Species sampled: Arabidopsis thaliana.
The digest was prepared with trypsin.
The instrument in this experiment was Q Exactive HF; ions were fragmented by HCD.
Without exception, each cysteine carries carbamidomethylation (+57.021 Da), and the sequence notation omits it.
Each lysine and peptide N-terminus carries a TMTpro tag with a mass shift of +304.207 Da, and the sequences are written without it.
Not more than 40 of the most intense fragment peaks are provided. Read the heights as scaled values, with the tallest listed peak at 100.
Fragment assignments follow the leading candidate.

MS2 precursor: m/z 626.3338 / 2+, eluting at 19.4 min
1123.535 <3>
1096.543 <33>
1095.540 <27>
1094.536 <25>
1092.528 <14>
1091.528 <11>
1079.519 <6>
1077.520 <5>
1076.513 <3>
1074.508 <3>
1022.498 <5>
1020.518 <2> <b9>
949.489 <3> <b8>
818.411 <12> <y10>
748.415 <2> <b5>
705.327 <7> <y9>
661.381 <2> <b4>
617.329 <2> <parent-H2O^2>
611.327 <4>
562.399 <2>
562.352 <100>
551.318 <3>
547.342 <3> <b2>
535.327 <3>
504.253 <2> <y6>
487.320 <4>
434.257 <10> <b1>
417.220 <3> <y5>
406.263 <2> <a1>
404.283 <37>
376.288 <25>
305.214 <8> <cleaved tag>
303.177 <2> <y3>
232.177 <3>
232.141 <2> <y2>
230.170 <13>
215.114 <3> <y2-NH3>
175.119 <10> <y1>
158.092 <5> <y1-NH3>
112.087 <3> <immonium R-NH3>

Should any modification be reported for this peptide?
No.

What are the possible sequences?
* EIGGSSGGAGR 0.99

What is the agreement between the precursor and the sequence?
Error in ppm: -0.7 (calculated m/z 626.3343).

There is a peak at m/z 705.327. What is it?
At m/z 705.327 the ion is y9, which denotes the last 9 residues (GGSSGGAGR), charge 1+.

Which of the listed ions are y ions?
y1, y2, y3, y5, y6, y9 and y10.